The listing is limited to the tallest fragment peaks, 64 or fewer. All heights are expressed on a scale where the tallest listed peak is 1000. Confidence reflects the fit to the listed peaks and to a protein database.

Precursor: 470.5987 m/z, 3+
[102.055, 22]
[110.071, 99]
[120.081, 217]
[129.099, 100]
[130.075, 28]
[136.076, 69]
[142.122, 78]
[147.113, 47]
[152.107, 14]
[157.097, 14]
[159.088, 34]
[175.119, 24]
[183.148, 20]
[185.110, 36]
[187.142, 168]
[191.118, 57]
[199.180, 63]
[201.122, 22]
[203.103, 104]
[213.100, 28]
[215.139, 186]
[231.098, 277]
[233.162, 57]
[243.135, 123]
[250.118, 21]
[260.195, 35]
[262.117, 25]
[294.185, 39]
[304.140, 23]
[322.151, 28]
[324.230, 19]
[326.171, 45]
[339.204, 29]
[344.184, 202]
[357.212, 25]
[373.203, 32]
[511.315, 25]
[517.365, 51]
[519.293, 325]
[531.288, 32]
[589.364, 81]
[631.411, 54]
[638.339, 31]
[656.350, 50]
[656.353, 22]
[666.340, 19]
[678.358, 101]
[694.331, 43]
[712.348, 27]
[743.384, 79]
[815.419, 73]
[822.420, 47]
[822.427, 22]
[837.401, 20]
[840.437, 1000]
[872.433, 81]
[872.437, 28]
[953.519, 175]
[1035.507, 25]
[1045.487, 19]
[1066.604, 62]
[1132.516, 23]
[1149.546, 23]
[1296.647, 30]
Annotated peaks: [(102.055, "Imm-E"), (110.071, "Imm-H"), (120.081, "Imm-F"), (147.113, "y1"), (187.142, "a2"), (203.103, "internal TE-CO"), (215.139, "b2"), (231.098, "internal TE"), (243.135, "internal EL"), (294.185, "y2"), (304.140, "internal PSH-H2O"), (322.151, "internal PSH"), (324.230, "internal LLP"), (326.171, "b3-H2O"), (344.184, "b3"), (519.293, "y4"), (656.350, "y5"), (694.331, "internal PSHPQF"), (743.384, "y6"), (822.427, "y7-H2O"), (840.437, "y7"), (953.519, "y8"), (1066.604, "y9")]
ID: ITELLPSHPQFK
Probability: 99%
Alternative assignments: nothing close
Formula: C66H104N16O18
Monoisotopic mass: 1408.7715 Da
Precursor error: +2.0 ppm

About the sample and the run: Proteins were proteolysed with trypsin.